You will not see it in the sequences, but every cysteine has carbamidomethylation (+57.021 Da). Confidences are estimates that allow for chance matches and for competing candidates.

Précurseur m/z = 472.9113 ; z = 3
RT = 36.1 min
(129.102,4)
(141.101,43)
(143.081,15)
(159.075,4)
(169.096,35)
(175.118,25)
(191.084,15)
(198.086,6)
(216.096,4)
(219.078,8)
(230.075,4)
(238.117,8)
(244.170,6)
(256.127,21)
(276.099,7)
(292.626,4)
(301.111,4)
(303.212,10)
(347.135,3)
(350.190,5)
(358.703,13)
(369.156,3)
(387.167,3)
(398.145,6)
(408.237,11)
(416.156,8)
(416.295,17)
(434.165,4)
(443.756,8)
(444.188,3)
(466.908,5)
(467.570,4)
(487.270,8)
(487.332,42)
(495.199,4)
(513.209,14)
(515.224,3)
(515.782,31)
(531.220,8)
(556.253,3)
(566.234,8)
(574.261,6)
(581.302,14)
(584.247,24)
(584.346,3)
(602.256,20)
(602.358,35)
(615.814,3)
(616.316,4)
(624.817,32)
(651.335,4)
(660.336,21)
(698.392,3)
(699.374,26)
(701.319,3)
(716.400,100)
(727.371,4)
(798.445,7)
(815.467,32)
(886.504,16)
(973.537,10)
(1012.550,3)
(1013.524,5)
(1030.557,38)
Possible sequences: {"PASMGSAVNDALKR": 0.99}
Backbone bonds with an ion: 13 of 13; Protein: Homeobox protein Meis2 (MEIS2, O14770); Species: Homo sapiens
Interpreted peaks: {"a2": 141.101, "AS internal": 159.075, "b2": 169.096, "y1": 175.118, "SM-CO internal": 191.084, "GSA-H2O internal": 198.086, "GSA internal": 216.096, "SM internal": 219.078, "ND internal": 230.075, "b3-H2O": 238.117, "y4²⁺": 244.170, "b3": 256.127, "SMG internal": 276.099, "NDA internal": 301.111, "y2": 303.212, "ASMG internal": 347.135, "y6-NH3²⁺": 350.190, "y6²⁺": 358.703, "b4-H2O": 369.156, "b4": 387.167, "y7²⁺": 408.237, "y3": 416.295, "y8²⁺": 443.756, "b5": 444.188, "precursor-H2O³⁺": 466.908, "y9²⁺": 487.270, "y4": 487.332, "b6-H2O": 513.209, "y10²⁺": 515.782, "b6": 531.220, "a7": 574.261, "y11²⁺": 581.302, "b7-H2O": 584.247, "y5-H2O": 584.346, "b7": 602.256, "y5": 602.358, "y12-H2O²⁺": 615.814, "y12-H2O²⁺+i": 616.316, "y12²⁺": 624.817, "y13-H2O²⁺": 651.335, "y13²⁺": 660.336, "y6-H2O": 698.392, "y6-NH3": 699.374, "b8": 701.319, "y6": 716.400, "y7-NH3": 798.445, "y7": 815.467, "y8": 886.504, "y9": 973.537, "y10-H2O": 1012.550, "y10-NH3": 1013.524, "y10": 1030.557}

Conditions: Sampled organism(s): Homo sapiens. Fragmented using HCD.